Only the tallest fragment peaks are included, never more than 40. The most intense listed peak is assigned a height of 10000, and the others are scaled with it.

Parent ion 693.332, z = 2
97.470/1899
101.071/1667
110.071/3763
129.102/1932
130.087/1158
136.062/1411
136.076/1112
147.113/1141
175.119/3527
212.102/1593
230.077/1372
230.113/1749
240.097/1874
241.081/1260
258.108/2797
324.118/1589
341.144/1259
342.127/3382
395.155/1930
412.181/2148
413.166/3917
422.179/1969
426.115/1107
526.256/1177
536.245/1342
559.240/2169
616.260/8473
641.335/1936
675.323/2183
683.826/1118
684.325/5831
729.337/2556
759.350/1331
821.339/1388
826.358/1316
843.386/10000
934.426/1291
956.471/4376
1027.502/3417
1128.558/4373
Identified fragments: y1+ +R (175.119) | y3+ +SC[+57.0215] (422.179) | y4+ +H (559.240) | y5+ +G (616.260) | y6+ +I (729.337) | y7+ +N (843.386) | y8+ +I (956.471) | y9+ +A (1027.502) | y10+ +T (1128.558) | b2+ +QE (258.108) | b10++ (526.256) | y7-NH3+ (826.358) | b2-H2O+ (240.097) | b2-NH3+ (241.081) | b3-H2O+ (341.144) | b3-NH3+ (342.127) | b4-H2O+ (412.181) | b4-NH3+ (413.166) | a1+ (101.071) | a2+ (230.113) | p-H2O++ (684.325) | immonium H (110.071)
Matches:
  QETAINIGHSC[+57.0215]R (confidence 99%)
Calculated monoisotopic mass: 1384.6517 Da
Cleavages seen: 10 of 11
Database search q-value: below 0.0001

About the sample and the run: The sample material stems from Mus musculus. The sample: genotype: wild type. Cleaved with trypsin. Fragmentation was carried out by HCD, with Q Exactive Plus as the instrument.